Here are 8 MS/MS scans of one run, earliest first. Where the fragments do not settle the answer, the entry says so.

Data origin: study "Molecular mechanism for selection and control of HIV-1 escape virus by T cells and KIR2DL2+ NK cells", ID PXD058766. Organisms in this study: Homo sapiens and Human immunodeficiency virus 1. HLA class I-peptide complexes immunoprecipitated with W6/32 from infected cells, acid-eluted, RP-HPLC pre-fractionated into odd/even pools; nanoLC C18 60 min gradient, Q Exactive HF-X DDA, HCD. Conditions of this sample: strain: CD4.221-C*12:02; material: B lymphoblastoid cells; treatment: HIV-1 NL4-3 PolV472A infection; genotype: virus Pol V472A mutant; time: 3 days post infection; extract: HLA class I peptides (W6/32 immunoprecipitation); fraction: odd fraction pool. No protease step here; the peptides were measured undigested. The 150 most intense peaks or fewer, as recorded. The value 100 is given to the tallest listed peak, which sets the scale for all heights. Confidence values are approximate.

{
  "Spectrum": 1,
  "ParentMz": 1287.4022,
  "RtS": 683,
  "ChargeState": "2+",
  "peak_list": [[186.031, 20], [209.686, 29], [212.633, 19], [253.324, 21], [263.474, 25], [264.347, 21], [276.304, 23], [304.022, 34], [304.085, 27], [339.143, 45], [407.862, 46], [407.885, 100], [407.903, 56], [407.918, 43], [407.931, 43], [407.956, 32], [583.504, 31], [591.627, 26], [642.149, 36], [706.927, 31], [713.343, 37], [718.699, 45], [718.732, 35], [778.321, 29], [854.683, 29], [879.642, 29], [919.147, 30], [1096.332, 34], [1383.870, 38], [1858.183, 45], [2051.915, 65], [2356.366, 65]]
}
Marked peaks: nothing assigned
Candidate sequences: no confident match

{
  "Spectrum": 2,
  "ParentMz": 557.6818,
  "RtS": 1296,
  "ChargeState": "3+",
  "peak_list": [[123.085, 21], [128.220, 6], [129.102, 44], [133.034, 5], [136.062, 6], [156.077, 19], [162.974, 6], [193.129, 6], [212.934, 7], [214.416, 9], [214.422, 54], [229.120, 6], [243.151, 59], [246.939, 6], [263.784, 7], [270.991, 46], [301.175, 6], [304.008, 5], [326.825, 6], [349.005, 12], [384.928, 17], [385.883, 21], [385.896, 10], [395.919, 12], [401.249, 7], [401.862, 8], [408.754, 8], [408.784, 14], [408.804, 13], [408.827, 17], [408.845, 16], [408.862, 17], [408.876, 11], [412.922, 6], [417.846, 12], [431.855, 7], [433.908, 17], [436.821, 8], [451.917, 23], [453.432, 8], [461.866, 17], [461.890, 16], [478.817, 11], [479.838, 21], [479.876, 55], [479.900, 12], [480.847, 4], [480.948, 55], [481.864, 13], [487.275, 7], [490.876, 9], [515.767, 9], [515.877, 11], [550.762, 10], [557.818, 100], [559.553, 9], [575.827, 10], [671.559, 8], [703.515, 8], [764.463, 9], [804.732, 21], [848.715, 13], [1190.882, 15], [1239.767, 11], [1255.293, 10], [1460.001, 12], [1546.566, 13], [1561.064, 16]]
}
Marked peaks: nothing assigned
Candidate sequences: unidentified

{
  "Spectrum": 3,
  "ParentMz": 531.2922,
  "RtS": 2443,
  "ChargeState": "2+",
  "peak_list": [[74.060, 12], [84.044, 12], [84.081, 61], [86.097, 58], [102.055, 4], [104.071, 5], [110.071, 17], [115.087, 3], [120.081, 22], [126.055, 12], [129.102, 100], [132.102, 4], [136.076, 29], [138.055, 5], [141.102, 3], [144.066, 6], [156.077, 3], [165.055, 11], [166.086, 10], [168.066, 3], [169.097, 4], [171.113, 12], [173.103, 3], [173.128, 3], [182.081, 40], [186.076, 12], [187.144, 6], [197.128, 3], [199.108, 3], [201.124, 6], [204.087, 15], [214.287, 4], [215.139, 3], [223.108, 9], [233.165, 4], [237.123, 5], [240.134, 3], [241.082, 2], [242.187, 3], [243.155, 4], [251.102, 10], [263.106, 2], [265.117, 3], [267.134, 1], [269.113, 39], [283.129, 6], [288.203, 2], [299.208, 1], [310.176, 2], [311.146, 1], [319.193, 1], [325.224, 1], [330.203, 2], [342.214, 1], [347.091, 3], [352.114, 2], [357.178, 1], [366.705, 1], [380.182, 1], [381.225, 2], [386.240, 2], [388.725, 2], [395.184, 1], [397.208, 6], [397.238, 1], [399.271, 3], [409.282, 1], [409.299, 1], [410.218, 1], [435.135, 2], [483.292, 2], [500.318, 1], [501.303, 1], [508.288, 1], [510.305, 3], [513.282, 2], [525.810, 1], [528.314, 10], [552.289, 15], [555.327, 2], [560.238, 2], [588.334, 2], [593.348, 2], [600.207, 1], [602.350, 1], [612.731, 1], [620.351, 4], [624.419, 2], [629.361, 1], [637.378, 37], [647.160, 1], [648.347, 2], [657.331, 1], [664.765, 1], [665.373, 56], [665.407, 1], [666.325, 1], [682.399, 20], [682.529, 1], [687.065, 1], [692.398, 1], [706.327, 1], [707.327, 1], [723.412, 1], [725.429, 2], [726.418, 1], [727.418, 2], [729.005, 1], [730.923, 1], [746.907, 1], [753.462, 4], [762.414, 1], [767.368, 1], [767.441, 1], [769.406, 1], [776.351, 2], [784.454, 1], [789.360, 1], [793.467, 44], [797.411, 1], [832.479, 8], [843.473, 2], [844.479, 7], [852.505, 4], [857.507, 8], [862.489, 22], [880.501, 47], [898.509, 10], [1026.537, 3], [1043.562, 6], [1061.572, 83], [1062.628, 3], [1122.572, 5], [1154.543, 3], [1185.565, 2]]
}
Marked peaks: immonium T 74.060; immonium Q-NH3 84.044; immonium K-NH3 84.081; immonium L/I 86.097; immonium H 110.071; immonium Y 136.076; y1 182.081; b2 242.187; y2-H2O 251.102; y2 269.113; y3-NH3 380.182; b7-NH3++ 388.725; y3 397.208; b7++ 397.238; a6 637.378; b6-NH3 648.347; b6 665.373; b7 793.467; a8 852.505; b8-H2O 862.489; b8 880.501; prec 1061.572
Candidate sequences: {"KIHTGQKSY": "moderate"}

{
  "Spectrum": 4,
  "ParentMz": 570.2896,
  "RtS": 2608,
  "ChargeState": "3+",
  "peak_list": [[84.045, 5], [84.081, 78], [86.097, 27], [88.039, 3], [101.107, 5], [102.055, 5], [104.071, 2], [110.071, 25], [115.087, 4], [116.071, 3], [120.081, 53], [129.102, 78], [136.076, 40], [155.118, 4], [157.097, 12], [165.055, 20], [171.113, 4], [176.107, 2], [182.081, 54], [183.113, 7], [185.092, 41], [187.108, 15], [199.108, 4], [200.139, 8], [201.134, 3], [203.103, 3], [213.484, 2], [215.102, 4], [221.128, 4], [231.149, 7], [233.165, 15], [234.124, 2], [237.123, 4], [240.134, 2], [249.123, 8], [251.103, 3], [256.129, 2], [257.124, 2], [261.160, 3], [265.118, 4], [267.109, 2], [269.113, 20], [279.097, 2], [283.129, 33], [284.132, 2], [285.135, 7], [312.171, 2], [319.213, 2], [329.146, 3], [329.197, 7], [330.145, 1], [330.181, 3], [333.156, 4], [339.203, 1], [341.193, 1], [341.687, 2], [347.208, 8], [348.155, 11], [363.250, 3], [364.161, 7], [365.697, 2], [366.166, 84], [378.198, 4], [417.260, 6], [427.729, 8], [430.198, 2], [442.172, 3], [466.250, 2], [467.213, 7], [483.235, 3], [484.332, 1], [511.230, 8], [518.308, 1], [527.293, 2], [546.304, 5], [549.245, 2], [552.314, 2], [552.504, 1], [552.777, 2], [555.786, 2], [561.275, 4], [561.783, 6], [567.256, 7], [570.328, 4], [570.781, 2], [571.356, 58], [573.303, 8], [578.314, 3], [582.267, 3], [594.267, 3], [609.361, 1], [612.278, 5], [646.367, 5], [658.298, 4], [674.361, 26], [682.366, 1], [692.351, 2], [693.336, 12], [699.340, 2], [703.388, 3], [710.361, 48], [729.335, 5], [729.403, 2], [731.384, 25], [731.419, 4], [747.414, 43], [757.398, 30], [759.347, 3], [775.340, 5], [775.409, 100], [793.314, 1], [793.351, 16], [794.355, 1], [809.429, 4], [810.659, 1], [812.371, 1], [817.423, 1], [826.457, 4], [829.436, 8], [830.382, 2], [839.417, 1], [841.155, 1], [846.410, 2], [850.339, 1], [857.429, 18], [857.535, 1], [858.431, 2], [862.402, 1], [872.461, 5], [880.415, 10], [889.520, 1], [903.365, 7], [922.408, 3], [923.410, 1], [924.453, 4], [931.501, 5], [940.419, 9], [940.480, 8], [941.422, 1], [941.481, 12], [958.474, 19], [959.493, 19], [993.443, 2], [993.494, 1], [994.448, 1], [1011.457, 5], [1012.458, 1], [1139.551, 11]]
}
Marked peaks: nothing assigned
Candidate sequences: not identified
Part of the spectrum fits: KAFPEHFTY, charge 2, m/z 570.28; its peaks: y1 182.081; b2 200.139; y2 283.129; b3 347.208; y3 430.198; y4 567.256; b5 573.303; b6 710.361; y6 793.351; b7 857.429; y7 940.419; b8 958.474; y8 1011.457

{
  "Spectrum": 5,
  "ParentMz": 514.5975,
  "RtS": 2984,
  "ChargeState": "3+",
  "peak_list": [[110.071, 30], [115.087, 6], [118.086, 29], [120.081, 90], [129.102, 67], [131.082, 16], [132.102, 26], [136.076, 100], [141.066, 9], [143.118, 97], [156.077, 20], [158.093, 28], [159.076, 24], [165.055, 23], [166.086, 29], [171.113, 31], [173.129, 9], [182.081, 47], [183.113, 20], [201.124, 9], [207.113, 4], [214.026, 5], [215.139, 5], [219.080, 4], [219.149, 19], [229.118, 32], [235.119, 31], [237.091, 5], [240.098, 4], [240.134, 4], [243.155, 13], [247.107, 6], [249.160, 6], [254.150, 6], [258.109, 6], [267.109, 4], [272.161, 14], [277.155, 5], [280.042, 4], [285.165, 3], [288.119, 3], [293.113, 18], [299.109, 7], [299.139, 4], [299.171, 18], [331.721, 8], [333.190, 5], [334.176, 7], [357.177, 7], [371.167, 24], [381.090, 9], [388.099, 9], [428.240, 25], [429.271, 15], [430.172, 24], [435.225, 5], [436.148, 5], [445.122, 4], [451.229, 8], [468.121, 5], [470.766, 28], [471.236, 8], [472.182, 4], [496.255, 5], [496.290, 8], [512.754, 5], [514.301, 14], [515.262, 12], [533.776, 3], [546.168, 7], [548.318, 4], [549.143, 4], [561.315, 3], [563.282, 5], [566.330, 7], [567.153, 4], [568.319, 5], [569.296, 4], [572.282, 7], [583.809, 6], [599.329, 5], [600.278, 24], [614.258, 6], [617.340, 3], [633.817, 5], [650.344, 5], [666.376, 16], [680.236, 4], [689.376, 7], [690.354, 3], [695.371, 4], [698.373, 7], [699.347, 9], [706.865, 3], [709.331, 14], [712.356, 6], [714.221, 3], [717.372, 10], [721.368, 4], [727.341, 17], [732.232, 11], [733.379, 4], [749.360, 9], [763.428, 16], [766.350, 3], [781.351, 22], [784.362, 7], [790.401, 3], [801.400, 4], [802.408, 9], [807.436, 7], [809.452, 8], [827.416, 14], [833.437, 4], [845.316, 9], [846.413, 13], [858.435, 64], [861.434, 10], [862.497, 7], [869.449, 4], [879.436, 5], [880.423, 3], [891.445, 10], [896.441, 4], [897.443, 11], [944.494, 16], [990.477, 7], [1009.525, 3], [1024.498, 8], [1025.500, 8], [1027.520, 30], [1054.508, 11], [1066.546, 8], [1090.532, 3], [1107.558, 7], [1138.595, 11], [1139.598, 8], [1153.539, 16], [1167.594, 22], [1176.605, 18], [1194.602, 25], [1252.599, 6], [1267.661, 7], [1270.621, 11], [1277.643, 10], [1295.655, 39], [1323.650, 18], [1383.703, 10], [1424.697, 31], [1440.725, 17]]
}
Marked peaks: immonium H 110.071; y1 118.086; a2 131.082; immonium Y 136.076; b2-H2O 141.066; b2 159.076; y2-H2O 229.118; b3-H2O 254.150; b3 272.161; int. GLY 334.176; y3-H2O 357.177; b4 435.225; int. RYLQ 561.315; y11-NH3++ 712.356; y6-NH3 790.401; y6 807.436; b7 891.445; y7 944.494; b8 1054.508; y8-NH3 1090.532; y8 1107.558; a9 1139.598; b9 1167.594; y9-H2O 1252.599; a10 1267.661; y9 1270.621; b10-H2O 1277.643; b10 1295.655; y10 1383.703; b11 1424.697; y11 1440.725
Candidate sequences: {"TGLYYHRYLQEV": "very strong"}
Chemical formula: C72H104N18O20
Cleavages seen: 11 of 11
Protein match: Nucleobindin-1 (NUCB1, Q02818)
Stretches of unproven order: none

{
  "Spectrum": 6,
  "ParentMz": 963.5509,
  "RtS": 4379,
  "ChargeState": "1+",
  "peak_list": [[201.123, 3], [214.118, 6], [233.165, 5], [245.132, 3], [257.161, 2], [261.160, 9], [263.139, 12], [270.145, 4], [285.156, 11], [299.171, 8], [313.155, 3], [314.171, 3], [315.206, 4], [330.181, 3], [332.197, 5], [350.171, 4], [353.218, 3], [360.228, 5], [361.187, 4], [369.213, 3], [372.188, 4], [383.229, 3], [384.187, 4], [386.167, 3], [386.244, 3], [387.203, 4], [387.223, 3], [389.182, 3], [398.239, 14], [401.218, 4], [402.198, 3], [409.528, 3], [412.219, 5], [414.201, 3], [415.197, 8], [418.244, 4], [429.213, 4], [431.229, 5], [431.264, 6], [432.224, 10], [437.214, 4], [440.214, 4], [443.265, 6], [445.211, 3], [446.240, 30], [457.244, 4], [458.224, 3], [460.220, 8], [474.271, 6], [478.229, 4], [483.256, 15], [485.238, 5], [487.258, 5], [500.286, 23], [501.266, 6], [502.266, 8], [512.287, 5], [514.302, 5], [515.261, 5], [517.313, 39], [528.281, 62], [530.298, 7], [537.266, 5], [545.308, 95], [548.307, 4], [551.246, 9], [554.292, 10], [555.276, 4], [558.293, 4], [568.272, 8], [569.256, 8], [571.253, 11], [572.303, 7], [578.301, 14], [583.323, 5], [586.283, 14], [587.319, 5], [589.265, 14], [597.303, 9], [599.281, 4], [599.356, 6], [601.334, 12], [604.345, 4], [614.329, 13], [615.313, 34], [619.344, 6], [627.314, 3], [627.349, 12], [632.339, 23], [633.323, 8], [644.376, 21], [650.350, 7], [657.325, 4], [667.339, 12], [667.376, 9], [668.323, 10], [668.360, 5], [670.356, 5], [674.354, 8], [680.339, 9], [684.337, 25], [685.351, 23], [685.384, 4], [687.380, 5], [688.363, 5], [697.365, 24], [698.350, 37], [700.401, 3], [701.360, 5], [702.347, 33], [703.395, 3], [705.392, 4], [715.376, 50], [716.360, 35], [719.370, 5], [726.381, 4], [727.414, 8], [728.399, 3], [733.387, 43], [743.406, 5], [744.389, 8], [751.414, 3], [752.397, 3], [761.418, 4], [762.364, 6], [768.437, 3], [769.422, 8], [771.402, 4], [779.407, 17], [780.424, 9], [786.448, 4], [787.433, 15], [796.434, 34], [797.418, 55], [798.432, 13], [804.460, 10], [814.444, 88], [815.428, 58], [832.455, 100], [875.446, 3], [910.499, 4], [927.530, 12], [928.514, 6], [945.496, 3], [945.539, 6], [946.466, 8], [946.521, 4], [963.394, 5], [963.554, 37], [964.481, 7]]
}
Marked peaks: int. TV 201.123; int. NV 214.118; a2 233.165; b2 261.160; int. ANV 285.156; int. LAN 299.171; b3 332.197; int. ANVS 372.188; int. VSTV 387.223; int. LANV 398.239; int. NVST 402.198; a4 418.244; b4-NH3 429.213; b4 446.240; a5 517.313; b5-NH3 528.281; b5 545.308; a6 604.345; b6-H2O 614.329; b6-NH3 615.313; b6 632.339; y7-H2O 685.384; y7 703.395; a7 705.392; b7-H2O 715.376; b7-NH3 716.360; b7 733.387; a8 804.460; b8-H2O 814.444; b8-NH3 815.428; b8 832.455; prec-H2O 945.539; prec-NH3 946.521; prec 963.554
Candidate sequences: {"FLANVSTVL": "strong"}
Chemical formula: C45H74N10O13
Cleavages seen: 7 of 8
Protein match: Hemoglobin subunit alpha (HBA, P01966)
Stretches of unproven order: F1-L2

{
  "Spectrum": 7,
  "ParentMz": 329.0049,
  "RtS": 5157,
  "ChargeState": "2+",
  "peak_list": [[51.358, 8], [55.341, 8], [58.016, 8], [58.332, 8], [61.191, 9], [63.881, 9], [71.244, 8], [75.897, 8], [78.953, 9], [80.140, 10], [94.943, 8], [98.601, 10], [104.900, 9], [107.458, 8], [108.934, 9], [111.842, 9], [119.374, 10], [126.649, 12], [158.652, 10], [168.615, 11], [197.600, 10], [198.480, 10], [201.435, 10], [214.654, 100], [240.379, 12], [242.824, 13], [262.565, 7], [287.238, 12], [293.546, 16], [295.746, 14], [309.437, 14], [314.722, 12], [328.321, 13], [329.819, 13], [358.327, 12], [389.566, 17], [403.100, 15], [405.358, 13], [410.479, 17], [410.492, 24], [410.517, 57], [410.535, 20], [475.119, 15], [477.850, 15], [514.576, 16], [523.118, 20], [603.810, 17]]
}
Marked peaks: nothing assigned
Candidate sequences: none found

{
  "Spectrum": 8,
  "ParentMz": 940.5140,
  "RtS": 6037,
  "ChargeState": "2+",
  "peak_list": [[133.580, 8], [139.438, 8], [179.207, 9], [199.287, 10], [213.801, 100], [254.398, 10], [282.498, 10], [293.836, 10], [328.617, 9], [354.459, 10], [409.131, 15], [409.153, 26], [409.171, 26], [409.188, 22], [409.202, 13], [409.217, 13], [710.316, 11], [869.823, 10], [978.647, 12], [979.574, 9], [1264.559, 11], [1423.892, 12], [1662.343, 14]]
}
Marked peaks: nothing assigned
Candidate sequences: unassigned